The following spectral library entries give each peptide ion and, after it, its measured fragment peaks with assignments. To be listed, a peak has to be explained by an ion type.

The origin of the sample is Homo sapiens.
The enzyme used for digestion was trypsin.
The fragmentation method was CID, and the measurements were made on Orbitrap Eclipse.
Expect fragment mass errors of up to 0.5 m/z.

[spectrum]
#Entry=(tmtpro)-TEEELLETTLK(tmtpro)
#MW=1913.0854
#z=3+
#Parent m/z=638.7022
mz, rel. int., annotation
451.36, 608, y(1)
452.31, 82, y(1) M+1
453.81, 24, b(5)++
510.34, 56, b(6)++
564.43, 338, y(2)
565.45, 69, y(2) M+1
574.96, 55, b(7)++
625.33, 72, b(8)++
665.47, 47, y(3)
666.73, 611, b(9)-H2O++
675.66, 116, b(9)++
723.55, 999, b(10)-H2O++
732.19, 281, b(10)++
906.45, 22, b(5)
P(correct): 99%

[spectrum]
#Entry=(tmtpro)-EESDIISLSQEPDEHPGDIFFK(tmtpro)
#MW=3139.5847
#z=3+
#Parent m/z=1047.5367
mz, rel. int., annotation
451.29, 304, y(1)
564.43, 177, y(7)++
598.38, 171, y(2)
697.49, 227, y(9)++
745.43, 196, y(3)
765.35, 469, b(4)
766.44, 126, b(4) M+1
803.62, 742, y(11)++
858.60, 508, y(4)
859.51, 219, y(4) M+1
878.43, 260, b(5)
879.40, 120, b(5) M+1
975.63, 313, y(14)++
991.57, 421, b(6)
992.54, 149, b(6) M+1
1007.72, 798, b(15)++
1075.71, 224, y(16)++ or b(17)-H2O++
1078.59, 128, b(7)
1127.62, 999, y(7)
1128.65, 467, y(7) M+1
1132.25, 159, y(17)++
1142.23, 513, b(18)++
1173.68, 246, b(8)-H2O
1174.72, 128, b(8)-H2O M+1
1188.74, 272, y(18)++
1191.62, 164, b(8)
1192.53, 132, b(8) M+1
1198.56, 160, b(19)++
1272.40, 162, b(20)++
1535.78, 414, b(11)
1536.77, 288, b(11) M+1
1605.87, 199, y(11)
1606.87, 128, y(11) M+1
1747.83, 160, b(13)
1748.85, 127, b(13) M+1
P(correct): 99%